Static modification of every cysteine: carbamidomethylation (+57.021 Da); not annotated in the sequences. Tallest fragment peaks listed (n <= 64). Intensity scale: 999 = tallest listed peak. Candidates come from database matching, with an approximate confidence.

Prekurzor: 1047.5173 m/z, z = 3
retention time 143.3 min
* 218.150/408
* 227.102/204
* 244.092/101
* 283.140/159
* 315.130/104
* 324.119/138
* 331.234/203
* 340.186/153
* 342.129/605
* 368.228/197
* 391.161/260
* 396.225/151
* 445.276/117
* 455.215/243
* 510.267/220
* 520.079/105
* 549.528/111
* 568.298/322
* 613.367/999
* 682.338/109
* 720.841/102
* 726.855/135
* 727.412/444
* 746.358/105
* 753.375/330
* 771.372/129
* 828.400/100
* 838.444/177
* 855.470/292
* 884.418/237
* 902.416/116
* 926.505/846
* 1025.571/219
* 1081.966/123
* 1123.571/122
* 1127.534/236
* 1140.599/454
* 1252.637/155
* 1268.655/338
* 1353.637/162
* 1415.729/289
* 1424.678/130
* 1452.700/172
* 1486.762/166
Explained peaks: y(2) (218.150); internal-PE (227.102); internal-QD (244.092); internal-NPA (283.140); b(3)-H2O (324.119); y(3) (331.234); internal-PEL (340.186); b(3) (342.129); internal-FQD (391.161); internal-PANI (396.225); y(4) (445.276); b(4) (455.215); b(5) (568.298); y(6) (613.367); b(6) (682.338); b(13)++ (726.855); y(7) (727.412); b(7) (753.375); y(8)-NH3 (838.444); y(8) (855.470); b(8) (884.418); y(9) (926.505); y(10) (1025.571); y(11)-NH3 (1123.571); b(10) (1127.534); y(11) (1140.599); y(12) (1268.655); b(12) (1353.637); y(13) (1415.729); b(13) (1452.700); y(14) (1486.762)
Matches: {"DPELLNAMKDPEVMAAFQDVAQNPANIAK": 0.99}
Modified residues: none | Chemical formula: C136H218N36O45S2 | Calculated monoisotopic mass: 3139.5318 Da | Share of listed intensity explained: 84% | Observed mass: 3139.530 Da | Residues whose order the peaks leave open: D1-E3, K9-D10, P11-E12, M14-A15, P24-A25, A28-K29

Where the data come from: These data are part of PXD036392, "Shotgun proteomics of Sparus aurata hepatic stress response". The sample was taken from Sparus aurata. Recorded for this sample: material: liver; trial: net handling; time: 45 days. The proteins underwent trypsin digestion. The instrument used was Q Exactive.